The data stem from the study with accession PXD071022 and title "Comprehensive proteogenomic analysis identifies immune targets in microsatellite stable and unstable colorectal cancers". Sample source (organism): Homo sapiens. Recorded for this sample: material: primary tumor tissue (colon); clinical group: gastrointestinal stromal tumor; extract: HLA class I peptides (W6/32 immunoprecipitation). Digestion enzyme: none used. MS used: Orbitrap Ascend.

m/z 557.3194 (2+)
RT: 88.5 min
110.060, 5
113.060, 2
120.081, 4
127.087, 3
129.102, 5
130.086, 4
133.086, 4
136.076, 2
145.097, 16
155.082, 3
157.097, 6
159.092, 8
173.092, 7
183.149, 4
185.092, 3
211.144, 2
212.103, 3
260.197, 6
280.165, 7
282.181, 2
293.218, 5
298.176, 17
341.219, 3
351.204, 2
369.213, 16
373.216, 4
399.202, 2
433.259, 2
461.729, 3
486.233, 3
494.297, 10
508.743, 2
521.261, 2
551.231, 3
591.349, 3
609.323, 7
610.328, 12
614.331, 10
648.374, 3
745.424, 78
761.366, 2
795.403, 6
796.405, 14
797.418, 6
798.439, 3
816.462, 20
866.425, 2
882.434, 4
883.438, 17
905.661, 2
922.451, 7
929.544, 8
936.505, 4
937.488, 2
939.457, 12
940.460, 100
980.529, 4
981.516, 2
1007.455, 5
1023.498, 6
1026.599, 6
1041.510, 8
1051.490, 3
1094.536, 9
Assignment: SPLAPGPFSKL (99%)
Chemical formula: C53H84N12O14 | Calculated mass: 1112.6230 Da | Mass error: +1.1 ppm | Cleavages seen: 8 of 10 | Stretches of unproven order: F8-S9, K10-L11
Peak assignments:
mz,ion
260.197,y2
494.297,y4
591.349,y5
648.374,y6
745.424,y7
373.216,y7++
816.462,y8
929.544,y9
1026.599,y10
185.092,b2
298.176,b3
369.213,b4
280.165,b3-H2O
351.204,b4-H2O
157.097,a2
341.219,a4
282.181,internal PLA
399.202,internal PGPF
486.233,internal PGPFS
614.331,internal PGPFSK
120.081,imm F
Looks chimeric with: ATGSWDSFLK/2 at m/z 556.28, with b2 173.092, y5 609.323, y6 795.403, y7 882.434, y8 939.457